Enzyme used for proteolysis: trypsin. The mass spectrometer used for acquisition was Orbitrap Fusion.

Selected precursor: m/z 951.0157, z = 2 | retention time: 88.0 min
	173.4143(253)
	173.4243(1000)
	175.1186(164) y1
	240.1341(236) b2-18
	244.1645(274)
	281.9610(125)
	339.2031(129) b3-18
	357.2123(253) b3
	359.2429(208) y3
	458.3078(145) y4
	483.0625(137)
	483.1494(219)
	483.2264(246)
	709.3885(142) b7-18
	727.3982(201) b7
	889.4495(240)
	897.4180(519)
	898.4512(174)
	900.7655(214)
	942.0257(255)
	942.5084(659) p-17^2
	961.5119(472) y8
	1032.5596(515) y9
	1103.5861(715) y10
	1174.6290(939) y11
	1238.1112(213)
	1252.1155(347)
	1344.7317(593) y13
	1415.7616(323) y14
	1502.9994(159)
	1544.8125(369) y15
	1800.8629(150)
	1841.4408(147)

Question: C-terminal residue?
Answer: R, that is, arginine.

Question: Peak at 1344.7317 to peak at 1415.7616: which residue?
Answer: The gap equals 71.0299 and corresponds to alanine (A), which has a residue mass of 71.0371.

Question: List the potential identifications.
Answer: EKVEAGIAAANQNFVLAR (confident)

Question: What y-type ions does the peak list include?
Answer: y1, y3, y4, y8, y9, y10, y11, y13, y14 and y15.

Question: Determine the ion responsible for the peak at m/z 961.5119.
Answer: You are looking at y8 at m/z 961.5119, which corresponds to the last 8 residues (NQNFVLAR), charge 1+.

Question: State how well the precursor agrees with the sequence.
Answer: The calculated m/z is 951.0156, so the error is +0.1 ppm.

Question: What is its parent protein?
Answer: V-type ATP synthase subunit D (atpD, A0A3E2VD91, Enterocloster citroniae), residues 53 to 70; the same sequence is also encoded elsewhere (other genes: 1).